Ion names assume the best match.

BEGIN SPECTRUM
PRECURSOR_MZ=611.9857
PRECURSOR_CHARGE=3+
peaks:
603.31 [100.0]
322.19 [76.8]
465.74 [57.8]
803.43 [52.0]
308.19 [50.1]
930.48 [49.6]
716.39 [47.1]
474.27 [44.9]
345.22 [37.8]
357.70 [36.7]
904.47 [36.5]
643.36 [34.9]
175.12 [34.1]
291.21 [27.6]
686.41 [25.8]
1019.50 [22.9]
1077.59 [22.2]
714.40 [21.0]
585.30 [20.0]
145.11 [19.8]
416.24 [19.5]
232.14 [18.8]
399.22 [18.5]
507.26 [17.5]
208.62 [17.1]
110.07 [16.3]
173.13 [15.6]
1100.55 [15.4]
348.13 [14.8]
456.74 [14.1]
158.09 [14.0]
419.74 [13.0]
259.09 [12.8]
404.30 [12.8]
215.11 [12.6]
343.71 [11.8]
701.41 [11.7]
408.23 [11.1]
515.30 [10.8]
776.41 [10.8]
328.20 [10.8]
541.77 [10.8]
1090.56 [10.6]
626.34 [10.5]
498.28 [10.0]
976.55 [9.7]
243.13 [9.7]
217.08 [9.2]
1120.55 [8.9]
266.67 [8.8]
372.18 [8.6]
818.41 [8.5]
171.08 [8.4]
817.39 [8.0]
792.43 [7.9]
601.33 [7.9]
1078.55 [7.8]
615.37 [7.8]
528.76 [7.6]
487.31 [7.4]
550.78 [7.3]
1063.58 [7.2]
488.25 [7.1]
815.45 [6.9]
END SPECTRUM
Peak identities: y1 = 175.12, y2 = 232.14, y3 = 345.22, y4 = 474.27, y5 = 603.31, y6 = 716.39, y7 = 803.43, y8 = 904.47, y9 = 1019.50, y10 = 1120.55, b2 = 416.24, b2^2 = 208.62, b3 = 515.30, b4 = 643.36, b4^2 = 322.19, b5 = 714.40, b5^2 = 357.70, b6 = 815.45, b6^2 = 408.23, b7 = 930.48, b7^2 = 465.74, y1-NH3 = 158.09, y2-NH3 = 215.11, y3-NH3 = 328.20, y5-H2O = 585.30, b3-NH3 = 498.28, b4-NH3 = 626.34, b6-H2O^2 = 399.22, b7-H2O^2 = 456.74, b8-H2O^2 = 507.26, b9-H2O = 1100.55, b9-H2O^2 = 550.78, a3 = 487.31, a4 = 615.37, a5 = 686.41, internal TD = 217.08, internal IE = 243.13, internal EE = 259.09, internal IEE = 372.18, intact tag = 145.11
Match: [iTRAQ4plex]-RDVQATDTSIEELGR (prob. 0.99)
Calculated mass: 1832.9350 Da
Precursor error: +0.1 ppm
Bonds covered: 13 of 14
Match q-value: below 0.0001
Protein: Stomatin-like protein 2, mitochondrial (Stoml2, Q99JB2)
Protein positions: 335-349
Species: Mus musculus

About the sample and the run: The sample analysed here came from Mus musculus. Sample details: material: sperm; itraq mix: Cmtm4 knockout and wild type. Protease for the digest: trypsin. Acquisition was done on Q Exactive.